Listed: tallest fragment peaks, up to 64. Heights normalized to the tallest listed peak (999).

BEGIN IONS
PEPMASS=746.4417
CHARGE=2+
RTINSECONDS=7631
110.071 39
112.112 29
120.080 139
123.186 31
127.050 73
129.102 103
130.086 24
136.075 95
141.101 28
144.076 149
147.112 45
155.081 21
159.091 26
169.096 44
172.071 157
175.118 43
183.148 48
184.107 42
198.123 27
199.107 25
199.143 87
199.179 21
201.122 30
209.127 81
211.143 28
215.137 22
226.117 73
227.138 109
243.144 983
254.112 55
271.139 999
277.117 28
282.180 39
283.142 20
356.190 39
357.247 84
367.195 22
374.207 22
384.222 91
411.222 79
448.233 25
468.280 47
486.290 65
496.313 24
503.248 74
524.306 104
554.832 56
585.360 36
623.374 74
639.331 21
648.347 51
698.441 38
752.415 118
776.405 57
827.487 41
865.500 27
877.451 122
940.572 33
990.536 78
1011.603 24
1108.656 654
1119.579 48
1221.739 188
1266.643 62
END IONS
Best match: (cam)-NVIPALELVEPIK (prob. 80%)
Precursor neutral mass: 1490.869 Da
Assigned peaks:
147.112 y1
357.247 y3
486.290 y4
585.360 y5
698.441 y6
827.487 y7
940.572 y8
1011.603 y9
1108.656 y10
554.832 y10++
1221.739 y11
172.071 b1
271.139 b2
384.222 b3
129.102 y1-H2O
130.086 y1-NH3
468.280 y4-H2O
254.112 b2-NH3
367.195 b3-NH3
144.076 a1
243.144 a2
141.101 int. PA-CO
169.096 int. PA
183.148 int. IP-CO
211.143 int. IP
282.180 int. IPA
411.222 int. PALE
524.306 int. PALEL
623.374 int. PALELV

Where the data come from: Sampled organism(s): Homo sapiens. Sample conditions: strain: LN308 glioblastoma cell line; material: conditioned medium (secretome); medium: serum-free DMEM; extract: ethanol-precipitated proteins, tryptic digest. Protease used: trypsin. Note that the data were acquired on Q Exactive with HCD fragmentation.